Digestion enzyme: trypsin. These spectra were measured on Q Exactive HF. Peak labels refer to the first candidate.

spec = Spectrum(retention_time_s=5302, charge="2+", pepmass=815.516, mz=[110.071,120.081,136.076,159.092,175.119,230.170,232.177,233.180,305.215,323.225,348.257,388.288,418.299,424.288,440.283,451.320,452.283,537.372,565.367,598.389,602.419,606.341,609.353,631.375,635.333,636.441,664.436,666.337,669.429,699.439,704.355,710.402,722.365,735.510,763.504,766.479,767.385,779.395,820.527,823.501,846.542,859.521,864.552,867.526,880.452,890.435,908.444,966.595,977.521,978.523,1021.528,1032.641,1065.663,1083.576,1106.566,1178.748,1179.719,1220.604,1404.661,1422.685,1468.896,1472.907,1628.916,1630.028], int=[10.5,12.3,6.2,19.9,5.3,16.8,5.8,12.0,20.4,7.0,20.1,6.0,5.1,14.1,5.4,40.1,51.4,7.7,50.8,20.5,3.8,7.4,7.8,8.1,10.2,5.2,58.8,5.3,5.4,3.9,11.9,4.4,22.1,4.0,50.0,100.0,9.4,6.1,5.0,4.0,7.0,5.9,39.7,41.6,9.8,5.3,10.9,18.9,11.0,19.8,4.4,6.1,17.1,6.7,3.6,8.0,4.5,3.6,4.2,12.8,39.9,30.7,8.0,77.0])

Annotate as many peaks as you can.
120.081 imm(F); 305.215 intact tag; 424.288 a1; 451.320 y1; 452.283 b1; 537.372 a2; 565.367 b2; 598.389 y2; 636.441 a3; 664.436 b3; 669.429 y3; 735.510 a4; 763.504 b4; 766.479 y4; 846.542 b5-18; 864.552 b5; 867.526 y5; 966.595 y6; 1032.641 b7; 1065.663 y7; 1178.748 y8; 1179.719 b8; 1630.028 p

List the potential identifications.
[TMTpro]-FIVVTPAFK[TMTpro], probability 99%

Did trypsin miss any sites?
No.

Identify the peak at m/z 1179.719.
Assignment for m/z 1179.719: b8, i.e. the first 8 residues (FIVVTPAF), charge 1+.